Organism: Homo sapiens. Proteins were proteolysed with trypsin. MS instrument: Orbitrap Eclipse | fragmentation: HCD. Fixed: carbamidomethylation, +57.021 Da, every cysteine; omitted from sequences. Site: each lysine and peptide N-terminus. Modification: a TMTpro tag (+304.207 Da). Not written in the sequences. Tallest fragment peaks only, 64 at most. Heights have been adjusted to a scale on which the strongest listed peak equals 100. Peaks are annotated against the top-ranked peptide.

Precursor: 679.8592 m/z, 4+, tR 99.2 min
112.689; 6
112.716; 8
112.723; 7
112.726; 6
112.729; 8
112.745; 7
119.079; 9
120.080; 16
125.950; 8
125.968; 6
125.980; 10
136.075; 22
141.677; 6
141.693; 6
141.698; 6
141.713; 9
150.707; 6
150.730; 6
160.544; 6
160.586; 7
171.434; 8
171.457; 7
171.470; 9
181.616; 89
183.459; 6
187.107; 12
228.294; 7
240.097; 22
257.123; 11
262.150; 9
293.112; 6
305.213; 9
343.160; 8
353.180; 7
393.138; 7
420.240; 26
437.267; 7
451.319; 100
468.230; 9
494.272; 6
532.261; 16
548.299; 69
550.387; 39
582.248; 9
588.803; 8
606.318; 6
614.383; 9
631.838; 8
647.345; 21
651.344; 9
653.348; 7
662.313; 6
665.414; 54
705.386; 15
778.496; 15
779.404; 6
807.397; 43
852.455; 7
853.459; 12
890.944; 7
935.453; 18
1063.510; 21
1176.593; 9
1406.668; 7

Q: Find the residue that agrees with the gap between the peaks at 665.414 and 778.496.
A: The gap amounts to 113.082; the matching residue is leucine or isoleucine (L/I) at residue mass 113.084.

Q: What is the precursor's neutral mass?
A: 2715.408 Da; that is (m/z − 1.00728) times 4.

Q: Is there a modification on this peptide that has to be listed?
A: The answer is no.

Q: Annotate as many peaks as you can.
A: 451.319: y1, 550.387: y2, 665.414: y3, 778.496: y4, 420.240: b1, 548.299: b2, 807.397: b4, 935.453: b5, 1063.510: b6, 1176.593: b7, 662.313: b3-NH3, 651.344: a3, 779.404: a4, 257.123: internal QQ, 293.112: internal YE, 343.160: internal LND, 393.138: internal NDY, 136.075: imm. Y, 305.213: whole tag

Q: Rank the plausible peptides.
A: DQMQQQLNDYEQLLDVK
P(correct): 99%

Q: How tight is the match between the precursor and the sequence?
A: Compared with the calculated m/z (679.8581), the error amounts to +1.6 ppm.

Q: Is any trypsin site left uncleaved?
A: It has none.

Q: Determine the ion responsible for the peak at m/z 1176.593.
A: The ion b7 accounts for m/z 1176.593: the first 7 residues (DQMQQQL), charge 1+.

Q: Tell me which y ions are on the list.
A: y1, y2, y3 and y4.